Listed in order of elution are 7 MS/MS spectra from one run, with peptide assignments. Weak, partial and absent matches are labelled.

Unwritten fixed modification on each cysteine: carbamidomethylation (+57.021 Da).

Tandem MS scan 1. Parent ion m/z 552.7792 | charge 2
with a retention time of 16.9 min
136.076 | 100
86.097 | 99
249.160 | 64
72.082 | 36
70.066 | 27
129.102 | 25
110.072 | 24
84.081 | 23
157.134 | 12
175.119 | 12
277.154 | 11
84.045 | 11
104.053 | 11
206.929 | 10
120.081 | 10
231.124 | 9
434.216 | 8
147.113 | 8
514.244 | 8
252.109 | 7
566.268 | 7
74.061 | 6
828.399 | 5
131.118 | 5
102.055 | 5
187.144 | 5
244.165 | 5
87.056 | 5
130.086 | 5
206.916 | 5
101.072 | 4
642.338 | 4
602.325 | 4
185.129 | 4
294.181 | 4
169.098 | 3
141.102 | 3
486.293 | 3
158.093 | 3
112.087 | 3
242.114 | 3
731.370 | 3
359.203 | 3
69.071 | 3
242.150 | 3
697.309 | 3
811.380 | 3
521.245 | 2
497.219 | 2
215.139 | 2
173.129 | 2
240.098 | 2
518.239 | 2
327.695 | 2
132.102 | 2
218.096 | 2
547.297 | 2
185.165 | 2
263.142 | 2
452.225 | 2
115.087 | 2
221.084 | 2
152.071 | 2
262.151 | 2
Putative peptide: YIADKHNML
Conf.: tentative, 45%
Peak annotations: 84.081 imm(K-NH3); 86.097 imm(L/I); 87.056 imm(N); 104.053 imm(M); 110.072 imm(H); 132.102 y1; 136.076 imm(Y); 157.134 internal-IA-CO; 185.129 internal-IA; 249.160 a2; 252.109 internal-HN; 263.142 y2; 277.154 b2; 452.225 internal-ADKH; 497.219 y4-NH3; 514.244 y4; 642.338 y5; 811.380 y7-NH3; 828.399 y7

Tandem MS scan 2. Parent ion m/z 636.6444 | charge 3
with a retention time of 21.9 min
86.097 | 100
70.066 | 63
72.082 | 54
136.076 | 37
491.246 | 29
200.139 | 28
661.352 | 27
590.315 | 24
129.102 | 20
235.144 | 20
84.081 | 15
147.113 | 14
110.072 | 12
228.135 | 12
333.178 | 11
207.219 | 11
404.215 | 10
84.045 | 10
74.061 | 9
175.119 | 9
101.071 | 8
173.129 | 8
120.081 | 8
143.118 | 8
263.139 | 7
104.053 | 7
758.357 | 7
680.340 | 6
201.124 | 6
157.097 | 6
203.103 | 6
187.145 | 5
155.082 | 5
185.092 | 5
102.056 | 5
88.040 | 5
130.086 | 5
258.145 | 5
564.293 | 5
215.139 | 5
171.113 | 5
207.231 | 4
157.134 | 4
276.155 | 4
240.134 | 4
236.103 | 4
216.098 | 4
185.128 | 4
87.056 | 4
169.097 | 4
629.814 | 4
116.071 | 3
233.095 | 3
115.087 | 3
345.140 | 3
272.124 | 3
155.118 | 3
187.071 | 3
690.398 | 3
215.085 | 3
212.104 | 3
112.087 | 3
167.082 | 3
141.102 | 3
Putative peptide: GNIMMTQSPSSLAVSAGEK
Conf.: fairly confident, 90%
Protein match: Immunoglobulin kappa chain variable 8-27 (Igkv8-27, A0A0G2JF28); Location: 20-38
Peak annotations: 70.066 imm(P); 72.082 imm(V); 74.061 y1 2+; 84.045 imm(E-H2O); 84.081 imm(K-NH3); 86.097 imm(L/I); 87.056 imm(N); 101.071 imm(Q); 102.056 imm(E); 104.053 imm(M); 129.102 y1-H2O; 130.086 y1-NH3; 143.118 internal-AV-CO; 147.113 y1; 157.097 internal-SP-CO; 157.134 internal-LA-CO; 167.082 internal-SP-H2O; 171.113 internal-AV; 173.129 internal-SL-CO; 185.092 internal-SP; 185.128 internal-LA; 187.071 internal-GE; 200.139 internal-NI-CO; 201.124 internal-SL; 215.085 internal-MT-H2O; 216.098 internal-QS; 228.135 internal-NI; 233.095 internal-MT; 258.145 y2-H2O; 272.124 internal-SPS; 276.155 y2; 333.178 y3; 345.140 internal-SAGE; 404.215 y4; 491.246 y5; 590.315 y6; 661.352 y7

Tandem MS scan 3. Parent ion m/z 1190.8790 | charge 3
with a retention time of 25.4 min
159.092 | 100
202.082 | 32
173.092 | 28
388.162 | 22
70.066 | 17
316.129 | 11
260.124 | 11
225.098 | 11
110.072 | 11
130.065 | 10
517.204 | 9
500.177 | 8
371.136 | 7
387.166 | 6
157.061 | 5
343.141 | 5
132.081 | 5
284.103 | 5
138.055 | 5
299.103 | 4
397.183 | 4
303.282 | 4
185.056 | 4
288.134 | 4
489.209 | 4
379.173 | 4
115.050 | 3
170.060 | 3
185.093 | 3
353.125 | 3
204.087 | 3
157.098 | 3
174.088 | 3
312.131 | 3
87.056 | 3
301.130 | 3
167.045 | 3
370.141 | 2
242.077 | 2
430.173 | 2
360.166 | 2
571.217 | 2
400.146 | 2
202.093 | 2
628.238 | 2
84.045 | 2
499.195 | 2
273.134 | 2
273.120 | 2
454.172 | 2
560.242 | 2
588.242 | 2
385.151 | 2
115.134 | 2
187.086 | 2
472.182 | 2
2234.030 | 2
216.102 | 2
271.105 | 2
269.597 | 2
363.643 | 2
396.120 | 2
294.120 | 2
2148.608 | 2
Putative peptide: SNWEAGNTFTCSVLHEGLHNHHTEKSLSHSPG
Conf.: tentative, 60%
Peak annotations: 70.066 imm(P); 84.045 imm(E-H2O); 87.056 imm(N); 110.072 imm(H); 157.098 internal-SP-CO; 159.092 imm(W); 173.092 y2; 174.088 a2; 185.056 b2-NH3; 185.093 internal-SP; 202.082 b2; 225.098 internal-SH; 260.124 y3; 273.120 internal-GNT; 273.134 internal-NW-CO; 288.134 internal-WE-CO; 294.120 internal-SHS-H2O; 301.130 internal-NW; 312.131 internal-SHS; 316.129 internal-WE; 360.166 a3; 371.136 b3-NH3; 379.173 y4-H2O; 387.166 internal-WEA; 388.162 b3; 397.183 y4; 430.173 internal-NWE; 489.209 a4; 499.195 b4-H2O; 500.177 b4-NH3; 517.204 b4; 560.242 a5; 571.217 b5-NH3; 588.242 b5; 628.238 b6-NH3

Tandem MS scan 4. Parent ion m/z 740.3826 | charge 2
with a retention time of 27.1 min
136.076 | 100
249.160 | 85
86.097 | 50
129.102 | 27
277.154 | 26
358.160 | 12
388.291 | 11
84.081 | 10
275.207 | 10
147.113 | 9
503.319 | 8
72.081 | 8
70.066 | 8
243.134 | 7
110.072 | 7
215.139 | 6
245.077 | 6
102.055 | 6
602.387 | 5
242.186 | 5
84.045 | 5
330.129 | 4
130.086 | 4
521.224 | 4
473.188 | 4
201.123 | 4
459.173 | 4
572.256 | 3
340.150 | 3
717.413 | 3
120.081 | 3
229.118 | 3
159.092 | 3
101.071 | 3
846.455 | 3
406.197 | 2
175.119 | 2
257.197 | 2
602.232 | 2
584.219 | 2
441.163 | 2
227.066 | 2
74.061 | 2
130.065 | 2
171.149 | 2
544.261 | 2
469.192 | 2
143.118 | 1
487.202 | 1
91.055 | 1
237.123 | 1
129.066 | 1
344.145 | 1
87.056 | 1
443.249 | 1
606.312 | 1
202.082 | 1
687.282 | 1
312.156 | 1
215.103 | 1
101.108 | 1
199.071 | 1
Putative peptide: YLEDLEDVDLKK
Conf.: confident, 99%
Protein match: NACHT, LRR and PYD domains-containing protein 3 (Nlrp3, Q8R4B8); Location: 11-22
Peak annotations: 72.081 imm(V); 84.045 imm(E-H2O); 84.081 imm(K-NH3); 86.097 imm(L/I); 101.108 imm(K); 102.055 imm(E); 129.102 y1-H2O; 130.086 y1-NH3; 136.076 imm(Y); 147.113 y1; 201.123 internal-DL-CO; 215.103 internal-DV; 215.139 internal-LE-CO; 227.066 internal-ED-H2O; 229.118 internal-DL; 242.186 internal-LK; 243.134 internal-LE; 245.077 internal-ED; 249.160 a2; 257.197 y2-H2O; 275.207 y2; 277.154 b2; 330.129 internal-DVD; 340.150 internal-LED-H2O; 344.145 internal-EDV; 358.160 internal-LED; 388.291 y3; 406.197 b3; 459.173 internal-EDVD; 473.188 internal-DLED; 487.202 internal-EDLE; 503.319 y4; 521.224 b4; 602.387 y5; 717.413 y6; 846.455 y7

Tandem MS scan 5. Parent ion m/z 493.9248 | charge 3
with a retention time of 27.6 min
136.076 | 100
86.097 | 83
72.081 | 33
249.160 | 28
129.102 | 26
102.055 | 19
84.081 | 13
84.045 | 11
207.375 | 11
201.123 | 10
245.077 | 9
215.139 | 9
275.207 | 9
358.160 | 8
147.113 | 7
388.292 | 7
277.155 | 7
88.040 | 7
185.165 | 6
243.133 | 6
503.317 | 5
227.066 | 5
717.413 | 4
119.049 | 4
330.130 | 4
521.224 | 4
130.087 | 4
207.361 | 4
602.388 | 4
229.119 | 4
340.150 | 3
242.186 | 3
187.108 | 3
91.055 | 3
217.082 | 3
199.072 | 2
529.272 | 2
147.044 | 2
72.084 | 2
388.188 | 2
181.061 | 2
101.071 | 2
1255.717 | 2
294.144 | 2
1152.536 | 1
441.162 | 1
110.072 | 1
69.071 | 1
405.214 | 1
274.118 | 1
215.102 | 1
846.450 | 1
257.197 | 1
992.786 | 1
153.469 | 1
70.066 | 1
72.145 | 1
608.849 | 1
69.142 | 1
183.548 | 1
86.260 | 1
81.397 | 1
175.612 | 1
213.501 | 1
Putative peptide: YLEDLEDVDLKK
Conf.: confident, 99%
Protein match: NACHT, LRR and PYD domains-containing protein 3 (Nlrp3, Q8R4B8); Location: 11-22
Peak annotations: 72.081 imm(V); 84.045 imm(E-H2O); 84.081 imm(K-NH3); 86.097 imm(L/I); 88.040 imm(D); 102.055 imm(E); 129.102 y1-H2O; 130.087 y1-NH3; 136.076 imm(Y); 147.113 y1; 187.108 internal-DV-CO; 201.123 internal-DL-CO; 215.102 internal-DV; 215.139 internal-LE-CO; 217.082 internal-ED-CO; 227.066 internal-ED-H2O; 229.119 internal-DL; 242.186 internal-LK; 243.133 internal-LE; 245.077 internal-ED; 249.160 a2; 257.197 y2-H2O; 275.207 y2; 277.155 b2; 330.130 internal-DVD; 340.150 internal-LED-H2O; 358.160 internal-LED; 388.188 b3-H2O; 388.292 y3; 503.317 y4; 521.224 b4; 529.272 y9-NH3 2+; 602.388 y5; 717.413 y6; 846.450 y7

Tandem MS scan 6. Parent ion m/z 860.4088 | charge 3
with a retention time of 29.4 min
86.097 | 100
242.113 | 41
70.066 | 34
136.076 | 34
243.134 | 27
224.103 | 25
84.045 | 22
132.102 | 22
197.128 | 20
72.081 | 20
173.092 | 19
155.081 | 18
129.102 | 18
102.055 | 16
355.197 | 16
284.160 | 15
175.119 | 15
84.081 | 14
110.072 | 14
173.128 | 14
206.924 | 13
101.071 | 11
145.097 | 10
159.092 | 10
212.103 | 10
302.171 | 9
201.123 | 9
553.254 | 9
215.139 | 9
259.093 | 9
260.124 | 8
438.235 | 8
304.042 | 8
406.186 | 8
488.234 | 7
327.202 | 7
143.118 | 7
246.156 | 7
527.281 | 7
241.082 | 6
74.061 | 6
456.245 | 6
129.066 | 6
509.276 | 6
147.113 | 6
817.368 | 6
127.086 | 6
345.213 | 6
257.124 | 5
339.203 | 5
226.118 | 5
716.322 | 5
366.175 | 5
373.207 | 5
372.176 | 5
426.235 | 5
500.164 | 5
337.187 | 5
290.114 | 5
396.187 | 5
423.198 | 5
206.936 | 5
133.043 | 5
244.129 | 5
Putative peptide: TSTTVDLKTSLPTEDTATYFCAR isolated at M+1
Conf.: leaning, 65%
Peak annotations: 70.066 imm(P); 72.081 imm(V); 74.061 a1; 84.045 imm(E-H2O); 84.081 imm(K-NH3); 86.097 imm(L/I); 102.055 imm(E); 133.043 imm(C(cam)); 136.076 imm(Y); 175.119 y1; 246.156 y2; 284.160 internal-TTV-H2O; 302.171 internal-TTV; 406.186 y3; 553.254 y4; 716.322 y5; 817.368 y6

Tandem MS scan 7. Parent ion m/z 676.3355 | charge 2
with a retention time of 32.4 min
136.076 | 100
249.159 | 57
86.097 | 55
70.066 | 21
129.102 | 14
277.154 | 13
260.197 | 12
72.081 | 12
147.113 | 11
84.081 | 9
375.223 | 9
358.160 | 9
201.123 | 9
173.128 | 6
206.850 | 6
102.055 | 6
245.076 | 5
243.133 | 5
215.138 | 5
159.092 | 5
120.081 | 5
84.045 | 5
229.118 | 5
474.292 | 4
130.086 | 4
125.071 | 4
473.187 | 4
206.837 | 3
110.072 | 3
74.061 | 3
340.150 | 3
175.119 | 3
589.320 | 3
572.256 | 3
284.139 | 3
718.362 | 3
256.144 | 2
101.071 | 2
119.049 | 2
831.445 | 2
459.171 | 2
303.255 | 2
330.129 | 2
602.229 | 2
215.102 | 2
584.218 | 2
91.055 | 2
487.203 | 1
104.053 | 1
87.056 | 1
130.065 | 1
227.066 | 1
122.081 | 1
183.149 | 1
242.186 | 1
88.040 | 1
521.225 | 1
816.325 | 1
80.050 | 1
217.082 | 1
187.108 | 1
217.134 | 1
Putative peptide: YLEDLEDVDLK
Conf.: confident, 99%
Protein match: NACHT, LRR and PYD domains-containing protein 3 (Nlrp3, Q8R4B8); Location: 11-21
Peak annotations: 72.081 imm(V); 84.045 imm(E-H2O); 84.081 imm(K-NH3); 86.097 imm(L/I); 88.040 imm(D); 102.055 imm(E); 129.102 y1-H2O; 130.086 y1-NH3; 136.076 imm(Y); 147.113 y1; 187.108 internal-DV-CO; 201.123 internal-DL-CO; 215.102 internal-DV; 215.138 internal-LE-CO; 217.082 internal-ED-CO; 227.066 internal-ED-H2O; 229.118 internal-DL; 242.186 y2-H2O; 243.133 internal-LE; 245.076 internal-ED; 249.159 a2; 260.197 y2; 277.154 b2; 330.129 internal-DVD; 340.150 internal-LED-H2O; 358.160 internal-LED; 375.223 y3; 459.171 internal-EDVD; 473.187 internal-DLED; 474.292 y4; 487.203 internal-EDLE; 521.225 b4; 589.320 y5; 718.362 y6; 831.445 y7

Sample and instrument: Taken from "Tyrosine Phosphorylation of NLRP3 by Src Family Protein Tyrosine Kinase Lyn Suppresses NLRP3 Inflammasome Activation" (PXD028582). Organism of origin: Mus musculus. The proteins were cleaved with trypsin. The mass spectrometer was Q Exactive HF.